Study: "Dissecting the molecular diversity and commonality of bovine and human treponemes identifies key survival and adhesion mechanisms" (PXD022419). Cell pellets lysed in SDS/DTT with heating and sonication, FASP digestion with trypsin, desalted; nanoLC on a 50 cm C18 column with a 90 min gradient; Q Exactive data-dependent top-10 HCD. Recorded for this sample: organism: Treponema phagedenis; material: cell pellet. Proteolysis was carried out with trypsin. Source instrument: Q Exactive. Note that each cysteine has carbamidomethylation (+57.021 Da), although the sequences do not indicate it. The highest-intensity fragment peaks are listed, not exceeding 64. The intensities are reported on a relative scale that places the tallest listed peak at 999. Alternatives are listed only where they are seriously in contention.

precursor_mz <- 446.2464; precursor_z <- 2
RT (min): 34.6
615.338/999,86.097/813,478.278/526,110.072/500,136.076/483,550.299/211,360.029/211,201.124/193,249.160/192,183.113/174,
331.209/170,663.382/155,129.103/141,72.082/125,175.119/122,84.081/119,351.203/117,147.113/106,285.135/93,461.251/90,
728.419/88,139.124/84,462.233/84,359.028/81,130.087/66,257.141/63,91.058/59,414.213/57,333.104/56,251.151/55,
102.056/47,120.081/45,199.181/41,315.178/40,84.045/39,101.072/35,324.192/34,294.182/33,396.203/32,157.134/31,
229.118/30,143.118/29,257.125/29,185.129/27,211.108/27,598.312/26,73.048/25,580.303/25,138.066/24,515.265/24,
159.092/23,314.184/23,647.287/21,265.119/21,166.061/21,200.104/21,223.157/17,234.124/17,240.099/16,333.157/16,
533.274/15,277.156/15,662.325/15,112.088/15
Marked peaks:
imm(V) 72.08
imm(L/I) 86.10
imm(H) 110.07
imm(R-NH3) 112.09
imm(F) 120.08
imm(Y) 136.08
y1 175.12
int(LH-CO) 223.16
a2 249.16
int(LH) 251.15
int(HF-CO) 257.14
b2 277.16
int(HF) 285.14
y3-NH3 314.18
y3 331.21
b3-H2O 396.20
b3 414.21
y4-NH3 461.25
y4 478.28
y5-NH3 598.31
y5 615.34
y6 728.42
Likeliest peptide: YLHFGVR [firm]
Monoisotopic mass: 890.4763 Da
Intensity explained: 64%
Bond coverage: 5 of 6
Protein: Transketolase (tkt, A0A0B7GWP7)
Order not fixed by the main ion series: G5-V6